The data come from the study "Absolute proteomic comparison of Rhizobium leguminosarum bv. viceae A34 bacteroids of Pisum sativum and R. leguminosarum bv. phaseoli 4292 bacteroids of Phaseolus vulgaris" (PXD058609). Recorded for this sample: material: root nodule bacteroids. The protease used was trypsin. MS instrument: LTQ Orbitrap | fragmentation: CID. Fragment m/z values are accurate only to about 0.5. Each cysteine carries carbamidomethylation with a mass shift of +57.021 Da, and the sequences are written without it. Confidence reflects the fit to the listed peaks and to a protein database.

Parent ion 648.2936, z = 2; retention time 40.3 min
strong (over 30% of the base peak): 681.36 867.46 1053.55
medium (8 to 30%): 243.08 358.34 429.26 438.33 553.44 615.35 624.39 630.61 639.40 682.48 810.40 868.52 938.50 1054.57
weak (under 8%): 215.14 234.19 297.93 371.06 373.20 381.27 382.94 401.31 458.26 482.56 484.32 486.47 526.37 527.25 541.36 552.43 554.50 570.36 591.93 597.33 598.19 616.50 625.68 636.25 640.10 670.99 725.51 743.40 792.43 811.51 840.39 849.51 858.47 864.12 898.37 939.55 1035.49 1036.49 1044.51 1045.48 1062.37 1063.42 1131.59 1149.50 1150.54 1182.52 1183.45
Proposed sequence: IEDAGEGADGFSK (confidence 99%)
Calculated monoisotopic mass: 1294.5677 Da
Mass error: +3.8 ppm
Share of listed intensity explained: 89%
Order not shown by the fragments: none
Peak identities:
215.14  a2
234.19  y2
243.08  b2
358.34  b3
381.27  y3
401.31  a4
429.26  b4
438.33  y4
458.26  a5
527.25  y11++
553.44  y5
554.50  y5 M+1
591.93  y12++
597.33  b6-H2O
598.19  b6-H2O M+1
615.35  b6
616.50  b6 M+1
624.39  y6
639.40  precursor-H2O++
681.36  y7
682.48  y7 M+1
725.51  b8-H2O
743.40  b8
792.43  y8-H2O
810.40  y8
811.51  y8 M+1
840.39  b9-H2O
849.51  y9-H2O
858.47  b9
867.46  y9
868.52  y9 M+1
938.50  y10
939.55  y10 M+1
1035.49  y11-H2O
1044.51  b11-H2O
1053.55  y11
1054.57  y11 M+1
1062.37  b11
1063.42  b11 M+1
1131.59  b12-H2O
1149.50  b12
1150.54  b12 M+1
1182.52  y12
1183.45  y12 M+1